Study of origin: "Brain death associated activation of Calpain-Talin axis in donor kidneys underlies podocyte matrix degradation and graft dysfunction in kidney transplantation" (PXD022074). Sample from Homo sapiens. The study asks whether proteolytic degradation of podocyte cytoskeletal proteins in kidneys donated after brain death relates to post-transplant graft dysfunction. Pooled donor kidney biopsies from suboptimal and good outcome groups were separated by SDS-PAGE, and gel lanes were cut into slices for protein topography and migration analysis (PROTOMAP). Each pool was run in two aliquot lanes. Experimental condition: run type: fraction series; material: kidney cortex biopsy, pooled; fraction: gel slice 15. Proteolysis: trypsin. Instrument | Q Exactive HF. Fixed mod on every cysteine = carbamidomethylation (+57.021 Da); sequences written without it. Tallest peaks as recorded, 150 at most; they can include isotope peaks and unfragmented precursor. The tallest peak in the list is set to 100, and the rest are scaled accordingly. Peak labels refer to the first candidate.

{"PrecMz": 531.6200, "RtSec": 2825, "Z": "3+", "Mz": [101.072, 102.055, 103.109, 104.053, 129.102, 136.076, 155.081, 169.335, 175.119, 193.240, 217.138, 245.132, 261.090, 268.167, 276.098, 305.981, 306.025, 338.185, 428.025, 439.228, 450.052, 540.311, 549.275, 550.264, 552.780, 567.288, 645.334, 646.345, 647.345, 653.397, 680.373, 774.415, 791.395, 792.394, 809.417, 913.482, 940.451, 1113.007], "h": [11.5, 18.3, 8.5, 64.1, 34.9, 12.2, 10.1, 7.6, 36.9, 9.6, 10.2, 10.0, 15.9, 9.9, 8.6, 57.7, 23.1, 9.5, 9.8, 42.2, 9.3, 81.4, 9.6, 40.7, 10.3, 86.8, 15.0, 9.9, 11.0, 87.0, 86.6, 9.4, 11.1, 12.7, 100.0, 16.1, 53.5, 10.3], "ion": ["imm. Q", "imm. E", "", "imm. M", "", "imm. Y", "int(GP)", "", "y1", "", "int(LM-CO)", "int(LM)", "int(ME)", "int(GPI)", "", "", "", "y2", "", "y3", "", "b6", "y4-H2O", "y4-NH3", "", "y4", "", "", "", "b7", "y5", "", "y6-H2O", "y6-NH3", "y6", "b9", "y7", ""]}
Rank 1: SGKGPILMELQTYR
P(correct): 99%
Modifications: none
Monoisotopic mass: 1591.8392 Da
Neutral mass: 1591.838 Da
Order not fixed by the main ion series: S1-I6